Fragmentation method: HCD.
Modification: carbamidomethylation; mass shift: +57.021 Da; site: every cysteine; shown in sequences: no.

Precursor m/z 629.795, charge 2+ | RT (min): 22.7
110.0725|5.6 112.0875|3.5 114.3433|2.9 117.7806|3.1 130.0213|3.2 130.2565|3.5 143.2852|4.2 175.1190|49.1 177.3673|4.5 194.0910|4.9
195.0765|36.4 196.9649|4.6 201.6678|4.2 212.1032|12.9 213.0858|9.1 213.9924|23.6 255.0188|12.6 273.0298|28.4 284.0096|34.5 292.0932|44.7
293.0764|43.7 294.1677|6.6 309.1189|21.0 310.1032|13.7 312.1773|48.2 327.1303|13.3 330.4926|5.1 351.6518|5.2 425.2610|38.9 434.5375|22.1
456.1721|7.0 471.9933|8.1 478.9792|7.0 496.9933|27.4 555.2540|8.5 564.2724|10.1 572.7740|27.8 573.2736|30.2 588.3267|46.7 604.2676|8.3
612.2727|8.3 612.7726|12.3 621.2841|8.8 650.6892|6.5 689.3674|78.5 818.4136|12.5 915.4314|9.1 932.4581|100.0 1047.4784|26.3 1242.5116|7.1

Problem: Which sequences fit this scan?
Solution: NPDNETYLHR (99%)

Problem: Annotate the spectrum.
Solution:
  110.0725 H immonium
  112.0875 R-NH3 immonium
  175.1190 y(1)
  194.0910 b(2)-H2O
  195.0765 b(2)-NH3
  212.1032 b(2)
  213.0858 internal PD
  294.1677 y(2)-H2O
  309.1189 b(3)-H2O
  310.1032 b(3)-NH3
  312.1773 y(2)
  327.1303 b(3)
  425.2610 y(3)
  456.1721 internal PDNE
  572.7740 y(9) 2+
  573.2736 y(9) 2+ M+1
  588.3267 y(4)
  621.2841 precursor-NH3 2+
  689.3674 y(5)
  818.4136 y(6)
  915.4314 y(7)-NH3
  932.4581 y(7)
  1047.4784 y(8)

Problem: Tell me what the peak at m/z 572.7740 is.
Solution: It is y(9) 2+ at m/z 572.7740: the last 9 residues (PDNETYLHR), charge 2+.